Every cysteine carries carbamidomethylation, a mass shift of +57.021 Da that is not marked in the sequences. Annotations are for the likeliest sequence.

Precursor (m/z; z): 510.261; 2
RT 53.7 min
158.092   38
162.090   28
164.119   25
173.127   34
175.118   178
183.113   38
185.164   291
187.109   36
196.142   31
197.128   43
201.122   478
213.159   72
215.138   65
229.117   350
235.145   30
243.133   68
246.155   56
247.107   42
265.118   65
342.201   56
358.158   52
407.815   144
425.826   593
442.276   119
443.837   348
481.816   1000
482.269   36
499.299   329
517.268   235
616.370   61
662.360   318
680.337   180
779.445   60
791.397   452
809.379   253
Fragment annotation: 158.092 y1-NH3+ | 175.118 y1+ | 201.122 a2+ | 229.117 b2+ | 246.155 y2+ | 358.158 b3+ | 442.276 y4+ | 482.269 y5-NH3+ | 499.299 y5+ | 662.360 y6+ | 791.397 y7+
Best match: VEEYGPVAR, probability 0.99
PTMs: none | Chemical formula: C45H70N12O15 | Calculated monoisotopic mass: 1018.5084 Da | Explained intensity: 39% | Bonds covered: 6 of 8 | Measured neutral mass: 1018.507 Da | Residues whose order the peaks leave open: V1-E2, P6-V7

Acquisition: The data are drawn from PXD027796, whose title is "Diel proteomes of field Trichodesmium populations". Field populations of the nitrogen-fixing cyanobacterium Trichodesmium were sampled over a diel cycle in the subtropical Atlantic to follow day-night oscillations of the proteome. Colonies were collected in biological triplicate at several time points, and the study asks how photosynthesis and nitrogen fixation can occur together during the day. Conditions of this sample: organism: Trichodesmium; material: colonies of mixed morphology; setting: open ocean surface, subtropical Atlantic; extract: SDS protein extract, tryptic digest. Proteins were subjected to digestion with trypsin. Data were collected on Q Exactive HF.